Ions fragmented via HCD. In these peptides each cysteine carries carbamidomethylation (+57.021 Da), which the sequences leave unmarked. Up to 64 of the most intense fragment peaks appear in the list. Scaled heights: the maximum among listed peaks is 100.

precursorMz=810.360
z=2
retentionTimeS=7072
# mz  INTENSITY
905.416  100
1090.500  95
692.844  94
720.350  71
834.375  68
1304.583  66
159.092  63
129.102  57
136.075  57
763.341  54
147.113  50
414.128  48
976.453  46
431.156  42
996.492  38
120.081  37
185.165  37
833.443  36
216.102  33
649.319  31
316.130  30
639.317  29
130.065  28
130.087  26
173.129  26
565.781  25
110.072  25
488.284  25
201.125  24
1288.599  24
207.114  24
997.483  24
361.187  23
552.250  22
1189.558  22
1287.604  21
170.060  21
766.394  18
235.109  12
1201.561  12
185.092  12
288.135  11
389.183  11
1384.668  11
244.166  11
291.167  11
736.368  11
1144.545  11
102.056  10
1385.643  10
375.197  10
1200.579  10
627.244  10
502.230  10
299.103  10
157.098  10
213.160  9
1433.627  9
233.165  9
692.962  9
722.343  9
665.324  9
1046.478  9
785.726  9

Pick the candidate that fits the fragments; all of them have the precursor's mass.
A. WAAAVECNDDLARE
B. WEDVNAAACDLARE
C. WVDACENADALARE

(B)

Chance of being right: 99%
Identified fragments: 375.20: y3; 488.28: y4; 763.34: y6; 834.38: y7; 905.42: y8; 976.45: y9; 1090.50: y10; 1189.56: y11; 1304.58: y12; 1433.63: y13; 316.13: b2; 431.16: b3; 627.24: b5-17; 288.14: a2; 102.06: imm. E; 159.09: imm. W